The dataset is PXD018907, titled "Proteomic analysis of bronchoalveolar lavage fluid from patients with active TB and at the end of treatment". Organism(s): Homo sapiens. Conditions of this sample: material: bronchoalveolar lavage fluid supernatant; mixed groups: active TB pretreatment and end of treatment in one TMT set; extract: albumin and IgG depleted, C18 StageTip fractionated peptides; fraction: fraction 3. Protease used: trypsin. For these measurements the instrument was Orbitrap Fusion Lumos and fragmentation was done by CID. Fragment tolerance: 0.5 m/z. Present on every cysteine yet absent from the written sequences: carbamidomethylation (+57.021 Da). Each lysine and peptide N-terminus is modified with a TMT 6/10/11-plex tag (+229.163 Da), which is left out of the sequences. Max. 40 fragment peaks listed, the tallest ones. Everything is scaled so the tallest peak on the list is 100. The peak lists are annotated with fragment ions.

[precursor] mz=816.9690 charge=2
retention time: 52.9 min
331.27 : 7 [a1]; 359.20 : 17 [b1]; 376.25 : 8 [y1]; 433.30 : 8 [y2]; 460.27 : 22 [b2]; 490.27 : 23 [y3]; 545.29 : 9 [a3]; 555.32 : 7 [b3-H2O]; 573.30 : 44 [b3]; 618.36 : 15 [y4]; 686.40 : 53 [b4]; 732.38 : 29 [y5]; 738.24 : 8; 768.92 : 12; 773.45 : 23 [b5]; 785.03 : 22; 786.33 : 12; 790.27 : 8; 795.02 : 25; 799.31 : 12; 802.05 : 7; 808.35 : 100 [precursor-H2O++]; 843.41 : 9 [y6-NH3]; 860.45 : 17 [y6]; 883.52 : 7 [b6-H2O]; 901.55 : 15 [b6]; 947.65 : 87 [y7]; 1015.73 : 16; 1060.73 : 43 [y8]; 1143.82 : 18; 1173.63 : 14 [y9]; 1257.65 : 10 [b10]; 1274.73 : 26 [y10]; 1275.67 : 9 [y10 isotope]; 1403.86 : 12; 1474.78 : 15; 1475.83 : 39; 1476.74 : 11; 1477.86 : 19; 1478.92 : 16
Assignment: ETLLSQNQGGK
Estimated confidence: 0.99
Runners-up: none close
Calculated monoisotopic mass: 1631.9248 Da; Precursor mass error: -0.8 ppm; Explained intensity: 70%; Protein: Glutathione S-transferase P (GSTP1, P09211); Species: Homo sapiens; Measured neutral mass: 1631.923 Da